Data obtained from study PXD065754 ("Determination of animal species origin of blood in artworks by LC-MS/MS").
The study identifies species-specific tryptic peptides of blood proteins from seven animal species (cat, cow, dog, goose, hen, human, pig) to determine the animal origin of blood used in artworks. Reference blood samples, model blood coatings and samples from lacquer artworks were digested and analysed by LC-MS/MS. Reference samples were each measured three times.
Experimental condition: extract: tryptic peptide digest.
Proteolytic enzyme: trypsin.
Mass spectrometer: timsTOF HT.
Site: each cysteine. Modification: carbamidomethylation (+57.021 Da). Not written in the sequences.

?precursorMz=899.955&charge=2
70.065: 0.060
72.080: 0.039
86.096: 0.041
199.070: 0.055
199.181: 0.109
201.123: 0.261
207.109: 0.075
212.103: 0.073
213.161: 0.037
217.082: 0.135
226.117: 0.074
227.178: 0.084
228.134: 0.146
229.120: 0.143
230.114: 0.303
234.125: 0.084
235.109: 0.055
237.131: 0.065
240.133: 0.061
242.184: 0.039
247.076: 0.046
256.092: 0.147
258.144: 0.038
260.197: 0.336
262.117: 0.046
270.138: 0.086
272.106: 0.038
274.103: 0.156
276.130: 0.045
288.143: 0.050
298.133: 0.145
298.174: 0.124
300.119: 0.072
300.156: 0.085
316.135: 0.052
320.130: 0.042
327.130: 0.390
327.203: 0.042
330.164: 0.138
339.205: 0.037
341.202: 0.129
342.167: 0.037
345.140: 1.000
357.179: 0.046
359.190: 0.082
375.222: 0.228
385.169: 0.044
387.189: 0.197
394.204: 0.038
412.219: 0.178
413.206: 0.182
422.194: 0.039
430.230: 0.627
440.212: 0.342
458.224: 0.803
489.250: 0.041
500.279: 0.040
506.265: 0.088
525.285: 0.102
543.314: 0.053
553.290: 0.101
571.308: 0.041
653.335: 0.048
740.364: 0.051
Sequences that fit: {"AGTDLLNFLSNFMDLK": "98%"}
Molecular formula: C81H127N19O25S | Share of listed intensity explained: 69% | Bonds covered: 8 of 15 | Neutral mass: 1797.895 Da | Order not shown by the fragments: A1-T3, N7-N11, L15-K16
Ions assigned: L/I immonium = 86.10; int(TD-H2O) = 199.07; int(LS) = 201.12; b3-H2O = 212.10; int(TD) = 217.08; int(LN) = 228.13; int(DL) = 229.12; b3 = 230.11; int(NF-CO) = 234.13; y2-H2O = 242.18; int(MD) = 247.08; int(GTD-H2O) = 256.09; y2 = 260.20; int(NF) = 262.12; int(GTD) = 274.10; b4-H2O = 327.13; int(TDL) = 330.16; b4 = 345.14; y3 = 375.22; int(GTDL) = 387.19; a5 = 430.23; b5-H2O = 440.21; b5 = 458.22; y4 = 506.27; a6 = 543.31; b6 = 571.31; y5 = 653.34